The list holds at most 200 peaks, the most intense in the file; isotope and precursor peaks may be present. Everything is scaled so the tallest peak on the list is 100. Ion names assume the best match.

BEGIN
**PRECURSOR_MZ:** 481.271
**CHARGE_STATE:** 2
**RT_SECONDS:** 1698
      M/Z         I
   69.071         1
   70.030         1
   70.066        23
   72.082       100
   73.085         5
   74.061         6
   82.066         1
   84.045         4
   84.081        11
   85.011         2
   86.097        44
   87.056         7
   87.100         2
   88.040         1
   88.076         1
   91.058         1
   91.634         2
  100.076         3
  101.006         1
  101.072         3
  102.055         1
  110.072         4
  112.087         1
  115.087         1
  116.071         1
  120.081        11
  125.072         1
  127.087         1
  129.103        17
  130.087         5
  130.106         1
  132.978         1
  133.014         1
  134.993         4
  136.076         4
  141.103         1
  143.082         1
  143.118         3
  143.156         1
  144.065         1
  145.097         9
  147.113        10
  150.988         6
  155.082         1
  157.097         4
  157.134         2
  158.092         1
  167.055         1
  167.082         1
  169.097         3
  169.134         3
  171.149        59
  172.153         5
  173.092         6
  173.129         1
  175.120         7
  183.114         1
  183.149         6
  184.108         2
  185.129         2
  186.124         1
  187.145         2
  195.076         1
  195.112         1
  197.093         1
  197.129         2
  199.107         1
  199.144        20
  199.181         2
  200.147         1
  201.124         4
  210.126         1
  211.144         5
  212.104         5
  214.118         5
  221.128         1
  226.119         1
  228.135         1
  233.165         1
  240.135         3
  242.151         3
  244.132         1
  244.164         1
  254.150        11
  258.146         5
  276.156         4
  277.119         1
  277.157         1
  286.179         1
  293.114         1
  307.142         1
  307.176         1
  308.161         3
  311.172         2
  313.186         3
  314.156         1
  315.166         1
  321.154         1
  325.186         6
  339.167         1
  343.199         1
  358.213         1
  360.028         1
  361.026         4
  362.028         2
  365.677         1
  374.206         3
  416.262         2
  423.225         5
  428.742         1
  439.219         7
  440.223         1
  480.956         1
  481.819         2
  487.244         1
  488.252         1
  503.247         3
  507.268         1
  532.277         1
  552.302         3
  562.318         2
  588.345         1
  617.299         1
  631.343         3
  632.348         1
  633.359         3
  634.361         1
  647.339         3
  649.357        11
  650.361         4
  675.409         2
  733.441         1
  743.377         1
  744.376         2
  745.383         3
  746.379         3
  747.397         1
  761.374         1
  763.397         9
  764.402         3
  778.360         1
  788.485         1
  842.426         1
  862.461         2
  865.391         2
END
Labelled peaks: nothing assigned
Interpretation: no reliable match
Neutral mass: 960.527 Da

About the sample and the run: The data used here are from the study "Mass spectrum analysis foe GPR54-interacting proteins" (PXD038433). Derived from Mus musculus. Recorded for this sample: strain: RAW264.7; material: macrophage cell line whole-cell lysate; time: 20 minutes; extract: anti-Gpr54 immunoprecipitation, on-bead tryptic digest. Proteolytic enzyme: trypsin. The measurements used Q Exactive as the mass spectrometer and HCD for fragmentation.